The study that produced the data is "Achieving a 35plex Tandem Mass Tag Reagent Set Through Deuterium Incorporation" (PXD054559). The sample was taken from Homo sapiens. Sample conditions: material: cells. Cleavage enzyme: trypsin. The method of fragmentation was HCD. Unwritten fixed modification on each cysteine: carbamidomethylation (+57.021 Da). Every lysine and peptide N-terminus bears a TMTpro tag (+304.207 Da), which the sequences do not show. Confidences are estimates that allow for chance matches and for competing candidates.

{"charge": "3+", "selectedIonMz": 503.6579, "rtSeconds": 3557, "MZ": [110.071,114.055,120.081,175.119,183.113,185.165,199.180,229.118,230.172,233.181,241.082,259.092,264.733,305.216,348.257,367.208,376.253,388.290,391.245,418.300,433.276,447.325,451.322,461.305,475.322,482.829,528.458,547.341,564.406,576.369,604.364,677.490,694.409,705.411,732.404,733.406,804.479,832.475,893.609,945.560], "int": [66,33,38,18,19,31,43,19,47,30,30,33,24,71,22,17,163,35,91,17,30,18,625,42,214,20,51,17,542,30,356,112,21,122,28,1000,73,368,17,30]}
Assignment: AVEEVILK
ID confidence: 99%
Mods: only the fixed ones
Formula: C57[13C]14H123N11[15N]4O19
Theoretical neutral mass: 1507.9471 Da
Share of listed intensity explained: 84%
Bonds covered: 7 of 7
From protein: Transcription termination factor 1 (TTF1, Q15361)
Position in protein: 680-687
Taxon: Homo sapiens
Neutral mass: 1507.952 Da
Fragment assignments:
229.118 → internal VE
241.082 → internal EE-H2O
259.092 → internal EE
305.216 → whole tag
348.257 → a1+
376.253 → b1+
447.325 → a2+
451.322 → y1+
475.322 → b2+
564.406 → y2+
576.369 → a3+
604.364 → b3+
677.490 → y3+
705.411 → a4+
733.406 → b4+
804.479 → a5+
832.475 → b5+
945.560 → b6+